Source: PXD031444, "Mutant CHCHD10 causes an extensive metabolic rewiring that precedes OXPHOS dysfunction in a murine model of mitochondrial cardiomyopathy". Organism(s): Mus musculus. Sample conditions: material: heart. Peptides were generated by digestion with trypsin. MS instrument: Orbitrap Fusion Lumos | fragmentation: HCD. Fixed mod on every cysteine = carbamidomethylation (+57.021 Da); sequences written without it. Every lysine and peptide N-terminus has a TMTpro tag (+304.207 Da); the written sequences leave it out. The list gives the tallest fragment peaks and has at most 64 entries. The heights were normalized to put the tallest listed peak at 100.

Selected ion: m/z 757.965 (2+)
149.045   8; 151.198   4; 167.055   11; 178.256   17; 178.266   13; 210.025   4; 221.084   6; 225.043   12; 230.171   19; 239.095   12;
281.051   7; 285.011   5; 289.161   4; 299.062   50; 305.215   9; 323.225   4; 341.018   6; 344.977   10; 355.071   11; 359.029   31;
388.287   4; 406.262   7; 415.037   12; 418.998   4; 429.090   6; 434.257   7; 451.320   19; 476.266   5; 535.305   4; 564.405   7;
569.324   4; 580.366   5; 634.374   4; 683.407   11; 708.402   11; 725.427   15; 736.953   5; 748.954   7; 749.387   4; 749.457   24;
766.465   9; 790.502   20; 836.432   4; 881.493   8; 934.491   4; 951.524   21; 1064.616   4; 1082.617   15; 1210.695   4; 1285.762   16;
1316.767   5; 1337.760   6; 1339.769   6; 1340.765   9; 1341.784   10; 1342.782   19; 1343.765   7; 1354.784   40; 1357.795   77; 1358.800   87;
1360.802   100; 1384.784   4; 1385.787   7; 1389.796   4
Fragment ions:
305.215,intact tag
406.262,b1
451.320,y1
476.266,b5++
564.405,y2
569.324,b2
708.402,b3-NH3
725.427,b3
748.954,prec-H2O++
749.457,prec-NH3++
790.502,y4
934.491,b5-NH3
951.524,b5
1064.616,b6
Sequences that fit:
- TYRPEIK | probable, 95%
Modified residues: only the fixed ones
Formula: C57[13C]14H117N13[15N]4O18
Share of listed intensity explained: 18%
Bonds covered: 5 of 6
Protein match: Laminin subunit alpha-2 (Lama2, Q60675)
Location: 2153-2159
Measured neutral mass: 1513.915 Da
Order not shown by the fragments: P4-E5
Another precursor seems to contribute: ETVDSVEK (2+, m/z 757.93): b2 535.305, y2 580.366, b3 634.374, y4 766.465, b5 836.432, y5 881.493